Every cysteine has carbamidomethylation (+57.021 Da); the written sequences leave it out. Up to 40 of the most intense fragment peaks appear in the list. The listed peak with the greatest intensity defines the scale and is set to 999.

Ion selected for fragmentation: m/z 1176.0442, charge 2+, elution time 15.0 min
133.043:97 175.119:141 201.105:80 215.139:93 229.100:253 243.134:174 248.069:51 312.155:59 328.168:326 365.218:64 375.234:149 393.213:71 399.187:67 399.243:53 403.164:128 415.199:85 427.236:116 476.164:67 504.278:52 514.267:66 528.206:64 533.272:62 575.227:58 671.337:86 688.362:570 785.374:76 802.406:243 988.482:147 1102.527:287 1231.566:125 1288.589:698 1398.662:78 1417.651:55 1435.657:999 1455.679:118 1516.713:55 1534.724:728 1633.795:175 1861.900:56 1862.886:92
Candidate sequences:
  LECSPMVVFGENWNPSETVR - firm, 99%
Molecular formula: C102H155N27O33S2 | Backbone bonds with an ion: 15 of 19 | Observed mass: 2350.074 Da
Peak labels: 133.043 C(cam) immonium, 175.119 y1, 201.105 int. PM-28, 215.139 a2, 229.100 int. PM, 243.134 b2, 248.069 int. CS, 328.168 int. PMV, 375.234 y3, 403.164 b3, 415.199 int. SPMV, 427.236 int. PMVV, 476.164 int. CSPM, 504.278 y4, 671.337 y6-17, 688.362 y6, 785.374 y7-17, 802.406 y7, 988.482 y8, 1102.527 y9, 1231.566 y10, 1288.589 y11, 1417.651 y12-18, 1435.657 y12, 1516.713 y13-18, 1534.724 y13, 1633.795 y14, 1861.900 y16

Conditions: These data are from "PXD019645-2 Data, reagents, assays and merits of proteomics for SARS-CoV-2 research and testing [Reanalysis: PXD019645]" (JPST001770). Proteins were proteolysed with trypsin. Analysis was carried out on Orbitrap Fusion Lumos.